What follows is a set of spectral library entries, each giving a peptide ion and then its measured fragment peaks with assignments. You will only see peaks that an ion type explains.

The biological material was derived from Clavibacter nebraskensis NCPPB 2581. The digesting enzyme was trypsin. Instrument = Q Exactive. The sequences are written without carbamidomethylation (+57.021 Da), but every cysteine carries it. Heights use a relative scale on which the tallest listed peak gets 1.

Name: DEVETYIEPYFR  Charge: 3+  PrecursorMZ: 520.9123
(136.076,0.029) Imm-Y
(175.118,0.015) y(1)
(217.082,0.025) a(2)
(229.118,0.014) internal-EV
(245.076,0.060) b(2)
(291.656,0.028) y(4)(2+)
(322.185,0.027) y(2)
(344.144,0.022) b(3)
(473.184,0.034) b(4)
(485.251,0.101) y(3)
(556.228,0.116) b(5)-H2O
(582.302,1.000) y(4)
(693.331,0.062) y(5)-H2O
(711.348,0.222) y(5)
(824.428,0.086) y(6)
Conf.: high